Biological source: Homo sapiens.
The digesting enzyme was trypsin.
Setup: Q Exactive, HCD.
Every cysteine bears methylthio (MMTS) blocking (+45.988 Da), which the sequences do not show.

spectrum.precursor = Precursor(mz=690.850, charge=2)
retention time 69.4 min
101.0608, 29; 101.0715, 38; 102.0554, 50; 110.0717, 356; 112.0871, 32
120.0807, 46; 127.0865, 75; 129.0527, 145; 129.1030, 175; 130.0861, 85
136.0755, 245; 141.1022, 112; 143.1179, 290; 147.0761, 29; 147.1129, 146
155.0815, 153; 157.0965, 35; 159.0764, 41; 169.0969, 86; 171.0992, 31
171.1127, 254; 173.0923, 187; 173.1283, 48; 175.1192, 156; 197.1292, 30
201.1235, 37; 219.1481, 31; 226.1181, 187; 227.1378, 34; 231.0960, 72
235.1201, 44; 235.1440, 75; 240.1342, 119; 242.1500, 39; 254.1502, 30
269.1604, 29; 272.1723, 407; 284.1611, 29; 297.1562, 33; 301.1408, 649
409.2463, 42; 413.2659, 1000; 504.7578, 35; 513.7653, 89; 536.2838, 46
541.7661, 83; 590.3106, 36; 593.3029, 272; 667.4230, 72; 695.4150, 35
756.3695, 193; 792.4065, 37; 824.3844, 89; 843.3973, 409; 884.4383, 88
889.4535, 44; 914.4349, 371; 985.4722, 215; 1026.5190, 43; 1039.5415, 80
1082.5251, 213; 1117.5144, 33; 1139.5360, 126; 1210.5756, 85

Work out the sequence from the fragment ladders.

Precursor: m/z 690.850; charge: 2+; neutral mass: 1379.685 Da.

y ladder from the C-terminus, baseline water + proton = 19.018:
y1 175.1192: +156.1014 = R
y? 536.2838: +361.1646 = unidentified residues
y? 593.3029: +57.0191 = G
y? 756.3695: +163.0666 = Y
y? 843.3973: +87.0278 = S
y? 914.4349: +71.0376 = A
y? 985.4722: +71.0373 = A
y? 1082.5251: +97.0529 = P
y? 1139.5360: +57.0109 = G
y? 1210.5756: +71.0396 = A
From the last y ion up to MH+: 170.12 = possibly A + V, or G + L/I

b ions, from the N-terminus, starting at a proton (1.007):
b2 171.1127: +170.1054 = possibly A + V, or G + L/I
b3 242.1500: +71.0373 = A

What the steps support is {170.1054}AGPAASYG{361.1646}R; they leave the rest open.

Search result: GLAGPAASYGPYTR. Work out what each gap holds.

- GL: calculated 170.106, observed 170.1054
- PYT: calculated 361.164, observed 361.1646
Whole peptide: calculated 1379.683 Da, measured 1379.685.

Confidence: very high, 99%
Peak labels: 112.0871 (imm. R-NH3), 136.0755 (imm. Y), 143.1179 (a2), 171.1127 (b2), 175.1192 (y1), 226.1181 (int(AGP)), 240.1342 (int(PAA)), 242.1500 (b3), 297.1562 (int(AGPA)), 536.2838 (y4), 541.7661 (y10^2), 593.3029 (y5), 756.3695 (y6), 843.3973 (y7), 914.4349 (y8), 985.4722 (y9), 1082.5251 (y10), 1139.5360 (y11), 1210.5756 (y12)